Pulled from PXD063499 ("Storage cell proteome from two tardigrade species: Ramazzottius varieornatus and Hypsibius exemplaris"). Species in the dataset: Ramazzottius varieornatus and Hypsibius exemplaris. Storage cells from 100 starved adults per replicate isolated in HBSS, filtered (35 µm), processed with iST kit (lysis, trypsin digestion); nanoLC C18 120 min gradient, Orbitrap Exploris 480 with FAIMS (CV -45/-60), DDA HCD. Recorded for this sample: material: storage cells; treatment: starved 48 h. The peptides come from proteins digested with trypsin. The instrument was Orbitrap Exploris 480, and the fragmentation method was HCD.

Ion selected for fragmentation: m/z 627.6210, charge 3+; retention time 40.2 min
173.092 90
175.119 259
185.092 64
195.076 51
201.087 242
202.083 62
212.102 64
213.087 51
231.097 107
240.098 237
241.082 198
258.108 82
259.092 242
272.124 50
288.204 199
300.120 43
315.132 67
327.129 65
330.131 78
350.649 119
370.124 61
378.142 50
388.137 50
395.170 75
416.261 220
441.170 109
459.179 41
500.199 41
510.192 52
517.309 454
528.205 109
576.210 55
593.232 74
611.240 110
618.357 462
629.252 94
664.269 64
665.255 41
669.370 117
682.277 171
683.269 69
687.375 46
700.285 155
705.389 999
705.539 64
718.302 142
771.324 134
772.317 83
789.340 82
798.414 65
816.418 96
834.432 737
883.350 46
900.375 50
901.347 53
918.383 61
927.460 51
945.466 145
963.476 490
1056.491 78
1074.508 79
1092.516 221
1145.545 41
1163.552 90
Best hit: EQSNSTAAEEESTTQIR
Conf.: very high, 99%
Elemental formula: C73H121N23O35
Mass error: +0.9 ppm
Cleavages seen: 12 of 16
Protein: Peptidase M24 domain-containing protein (RvY_03235-1, A0A1D1UUE1)
Precursor neutral mass: 1879.841 Da
Peak annotations:
int(TA) 173.092
y1 175.119
int(AE) 201.087
int(SN) 202.083
int(EE-CO) 231.097
b2-H2O 240.098
b2-NH3 241.082
b2 258.108
int(EE) 259.092
int(AAE) 272.124
y2 288.204
b3-H2O 327.129
int(AEE) 330.131
int(EEE-H2O) 370.124
int(EEE) 388.137
y3 416.261
b4-H2O 441.170
b4 459.179
y4 517.309
b5-H2O 528.205
y5 618.357
b6-H2O 629.252
y6-H2O 687.375
b7-H2O 700.285
y6 705.389
b7 718.302
b8-H2O 771.324
b8-NH3 772.317
b8 789.340
y7-H2O 816.418
y7 834.432
b9-H2O 900.375
b9-NH3 901.347
b9 918.383
y8-H2O 945.466
y8 963.476
y9-H2O 1074.508
y9 1092.516
y10-H2O 1145.545
y10 1163.552